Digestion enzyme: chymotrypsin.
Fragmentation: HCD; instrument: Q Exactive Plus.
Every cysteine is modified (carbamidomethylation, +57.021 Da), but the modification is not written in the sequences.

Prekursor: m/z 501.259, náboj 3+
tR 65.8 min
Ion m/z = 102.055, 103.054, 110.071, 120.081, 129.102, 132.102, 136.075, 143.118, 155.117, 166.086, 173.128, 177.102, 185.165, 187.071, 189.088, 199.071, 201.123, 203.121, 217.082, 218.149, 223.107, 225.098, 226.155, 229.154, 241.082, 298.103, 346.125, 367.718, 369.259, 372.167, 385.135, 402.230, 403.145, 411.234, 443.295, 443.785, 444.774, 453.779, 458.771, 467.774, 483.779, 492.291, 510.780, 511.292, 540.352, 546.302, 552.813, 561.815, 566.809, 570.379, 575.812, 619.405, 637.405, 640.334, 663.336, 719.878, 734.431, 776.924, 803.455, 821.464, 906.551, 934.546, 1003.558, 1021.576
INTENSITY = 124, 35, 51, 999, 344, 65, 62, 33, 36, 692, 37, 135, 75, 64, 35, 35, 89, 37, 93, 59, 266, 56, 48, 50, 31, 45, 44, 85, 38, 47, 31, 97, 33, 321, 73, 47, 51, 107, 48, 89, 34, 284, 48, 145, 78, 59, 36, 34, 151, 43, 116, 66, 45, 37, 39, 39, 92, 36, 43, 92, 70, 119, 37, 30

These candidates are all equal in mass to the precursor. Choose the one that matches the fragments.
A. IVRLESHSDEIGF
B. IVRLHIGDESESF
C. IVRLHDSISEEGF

C. How many b and y ions does each candidate match? 4 for A, 3 for B and 14 for C.

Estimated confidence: confident
Labelled peaks:
* 102.055 = immonium E
* 110.071 = immonium H
* 120.081 = immonium F
* 166.086 = y1
* 173.128 = internal SI-CO
* 185.165 = a2
* 187.071 = internal EG
* 189.088 = internal SE-CO
* 199.071 = internal SE-H2O
* 201.123 = internal SI
* 217.082 = internal SE
* 223.107 = y2
* 346.125 = internal SEE
* 367.718 = b6^2+
* 369.259 = b3
* 402.230 = b7-H2O^2+
* 403.145 = internal SEEG
* 411.234 = b7^2+
* 458.771 = b8-H2O^2+
* 467.774 = b8^2+
* 511.292 = b9^2+
* 566.809 = b10-H2O^2+
* 575.812 = b10^2+
* 619.405 = b5
* 640.334 = b11^2+
* 734.431 = b6
* 803.455 = b7-H2O
* 821.464 = b7
* 906.551 = a8
* 934.546 = b8
* 1003.558 = b9-H2O
* 1021.576 = b9